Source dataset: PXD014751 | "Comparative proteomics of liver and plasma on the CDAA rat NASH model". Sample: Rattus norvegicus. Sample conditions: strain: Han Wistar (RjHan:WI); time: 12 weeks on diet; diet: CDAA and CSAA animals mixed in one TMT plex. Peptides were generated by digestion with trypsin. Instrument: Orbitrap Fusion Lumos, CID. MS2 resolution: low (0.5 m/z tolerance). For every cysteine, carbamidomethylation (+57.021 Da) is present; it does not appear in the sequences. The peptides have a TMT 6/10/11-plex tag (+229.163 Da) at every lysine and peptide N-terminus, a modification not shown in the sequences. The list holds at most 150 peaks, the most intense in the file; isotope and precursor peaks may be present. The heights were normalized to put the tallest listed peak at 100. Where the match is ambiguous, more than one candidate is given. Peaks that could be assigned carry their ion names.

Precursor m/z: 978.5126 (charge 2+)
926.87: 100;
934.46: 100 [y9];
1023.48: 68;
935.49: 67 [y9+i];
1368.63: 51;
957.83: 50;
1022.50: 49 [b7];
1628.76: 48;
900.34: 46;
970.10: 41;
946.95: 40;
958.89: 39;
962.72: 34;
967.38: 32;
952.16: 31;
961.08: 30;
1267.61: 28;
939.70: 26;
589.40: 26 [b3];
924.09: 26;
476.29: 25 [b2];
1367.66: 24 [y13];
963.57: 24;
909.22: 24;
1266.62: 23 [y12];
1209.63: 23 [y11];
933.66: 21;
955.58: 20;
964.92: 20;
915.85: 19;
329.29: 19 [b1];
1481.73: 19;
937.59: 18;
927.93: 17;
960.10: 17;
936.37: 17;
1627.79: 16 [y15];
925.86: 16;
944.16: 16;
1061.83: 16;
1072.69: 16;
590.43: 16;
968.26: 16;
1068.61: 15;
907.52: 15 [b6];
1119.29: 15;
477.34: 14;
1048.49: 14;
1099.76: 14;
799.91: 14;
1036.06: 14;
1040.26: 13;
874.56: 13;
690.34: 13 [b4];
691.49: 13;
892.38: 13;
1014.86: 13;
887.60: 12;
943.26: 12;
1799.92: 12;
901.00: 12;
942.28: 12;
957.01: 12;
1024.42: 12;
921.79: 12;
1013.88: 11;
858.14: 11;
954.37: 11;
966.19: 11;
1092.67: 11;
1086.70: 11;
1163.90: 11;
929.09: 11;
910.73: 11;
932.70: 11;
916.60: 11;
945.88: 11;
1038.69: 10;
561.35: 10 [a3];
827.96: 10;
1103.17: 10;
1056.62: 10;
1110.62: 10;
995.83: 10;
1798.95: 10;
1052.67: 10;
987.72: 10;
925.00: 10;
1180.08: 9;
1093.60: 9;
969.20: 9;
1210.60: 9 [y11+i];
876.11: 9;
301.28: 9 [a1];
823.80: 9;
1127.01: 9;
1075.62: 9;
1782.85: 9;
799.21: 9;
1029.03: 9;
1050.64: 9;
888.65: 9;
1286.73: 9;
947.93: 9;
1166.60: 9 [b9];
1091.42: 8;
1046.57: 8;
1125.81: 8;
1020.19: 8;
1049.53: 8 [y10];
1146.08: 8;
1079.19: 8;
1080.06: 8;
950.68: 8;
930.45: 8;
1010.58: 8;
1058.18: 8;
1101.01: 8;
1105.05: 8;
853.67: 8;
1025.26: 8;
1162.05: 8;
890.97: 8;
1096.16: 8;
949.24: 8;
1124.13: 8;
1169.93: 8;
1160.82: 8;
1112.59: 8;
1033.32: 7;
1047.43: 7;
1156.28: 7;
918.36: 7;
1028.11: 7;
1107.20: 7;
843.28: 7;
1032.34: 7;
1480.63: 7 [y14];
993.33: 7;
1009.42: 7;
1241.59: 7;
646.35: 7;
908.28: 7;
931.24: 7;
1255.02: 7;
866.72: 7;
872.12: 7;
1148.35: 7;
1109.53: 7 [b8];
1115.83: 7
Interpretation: VFITGCDSGFGNLLAR, probability 0.75; another sequence or form, probability 0.25